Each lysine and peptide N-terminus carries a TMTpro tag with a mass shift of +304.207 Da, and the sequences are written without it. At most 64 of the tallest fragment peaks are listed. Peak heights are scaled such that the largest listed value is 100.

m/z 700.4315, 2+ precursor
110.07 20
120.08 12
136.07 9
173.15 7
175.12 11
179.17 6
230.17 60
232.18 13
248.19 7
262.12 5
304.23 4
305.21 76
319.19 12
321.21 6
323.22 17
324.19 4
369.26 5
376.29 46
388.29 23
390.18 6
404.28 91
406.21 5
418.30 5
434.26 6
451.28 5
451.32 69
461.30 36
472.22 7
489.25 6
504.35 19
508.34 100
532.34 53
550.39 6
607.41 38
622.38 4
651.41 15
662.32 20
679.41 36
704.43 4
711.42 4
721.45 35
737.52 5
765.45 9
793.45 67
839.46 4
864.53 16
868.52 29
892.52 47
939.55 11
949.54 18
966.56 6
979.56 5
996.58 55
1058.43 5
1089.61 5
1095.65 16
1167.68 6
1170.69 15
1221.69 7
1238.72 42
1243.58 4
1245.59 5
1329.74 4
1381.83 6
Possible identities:
- VGAFNVGK - confident
Error: +0.3 ppm; Explained intensity: 69%; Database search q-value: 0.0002; Organism: Mus musculus; Precursor neutral mass: 1398.848 Da; Stretches of unproven order: none
What each peak is: y2 (508.34) | b1 (404.28) | intact tag (305.21) | y1 (451.32) | b5 (793.45) | y7 (996.58) | b3 (532.34) | b6 (892.52) | a1 (376.29) | y3 (607.41) | b2 (461.30) | b4 (679.41) | y4 (721.45) | y5 (868.52) | a3 (504.35) | b7 (949.54) | a6 (864.53) | a4 (651.41) | immonium F (120.08) | y6 (939.55) | a5 (765.45) | internal GAFN (390.18) | y7-NH3 (979.56) | internal FN (262.12) | y4-NH3 (704.43)

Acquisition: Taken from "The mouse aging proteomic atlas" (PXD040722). Organism: Mus musculus. Experimental condition: strain: C57BL/6J; genotype: wild type; mixed in run: ages 6, 15, 24 and 30 months. Cleavage enzyme: trypsin. The mass spectrometer was Orbitrap Fusion Lumos.